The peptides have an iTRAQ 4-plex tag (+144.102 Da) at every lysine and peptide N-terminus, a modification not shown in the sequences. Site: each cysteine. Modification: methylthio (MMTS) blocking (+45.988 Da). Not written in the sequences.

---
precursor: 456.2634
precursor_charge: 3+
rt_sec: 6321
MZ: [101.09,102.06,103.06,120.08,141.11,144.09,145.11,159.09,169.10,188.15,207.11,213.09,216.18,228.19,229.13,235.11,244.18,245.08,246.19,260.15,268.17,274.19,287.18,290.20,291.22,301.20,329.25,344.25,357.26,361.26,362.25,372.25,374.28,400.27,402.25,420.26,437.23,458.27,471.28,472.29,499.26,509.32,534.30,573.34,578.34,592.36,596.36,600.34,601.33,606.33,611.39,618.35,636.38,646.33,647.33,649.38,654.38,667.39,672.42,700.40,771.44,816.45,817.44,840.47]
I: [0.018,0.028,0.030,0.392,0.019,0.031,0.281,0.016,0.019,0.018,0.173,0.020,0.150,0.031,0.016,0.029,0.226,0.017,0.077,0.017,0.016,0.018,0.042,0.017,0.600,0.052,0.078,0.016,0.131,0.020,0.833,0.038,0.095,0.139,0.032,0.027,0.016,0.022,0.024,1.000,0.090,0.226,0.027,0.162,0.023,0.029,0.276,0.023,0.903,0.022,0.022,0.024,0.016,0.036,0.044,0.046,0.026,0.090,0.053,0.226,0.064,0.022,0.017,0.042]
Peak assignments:
  291.22 y1
  362.25 y2
  509.32 y3
  596.36 y4
  667.39 y5
  244.18 b1
  357.26 b2
  472.29 b3
  601.33 b4
  700.40 b5
  771.44 b6
  274.19 y1-NH3
  578.34 y4-H2O
  649.38 y5-H2O
  840.47 b7-H2O
  216.18 a1
  573.34 a4
  207.11 internal SF-CO
  235.11 internal SF
  245.08 internal DE
  102.06 imm. E
  120.08 imm. F
  145.11 whole tag
Suggested sequence: VLDEVASFAK
How sure: confident
Other contenders: none
Modified residues: only the fixed ones; Elemental formula: C57[13C]6H103N13[15N]2O18; Monoisotopic mass: 1365.7748 Da; Mass error: -4.7 ppm; Matched intensity: 81%; Observed mass: 1365.768 Da; Residues the ladder does not order: none

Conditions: The sample under study is from Acidithiobacillus ferrooxidans ATCC 53993. Cells washed, sonicated; proteins precipitated, reduced (TCEP), alkylated (MMTS), trypsin-digested, iTRAQ 4-plex labelled (114 control, 115 adapted 100 mM CdSO4, 116 75 mM CdSO4 shock), pooled; nanoLC C18 250 min gradient, TripleTOF 5600 IDA. Sample details: strain: ATCC 53993; material: cells; itraq mix: control (114), adapted to 100 mM CdSO4 (115), 60 min shock in 75 mM CdSO4 (116). Digest: trypsin. The peptides were measured on TripleTOF 5600.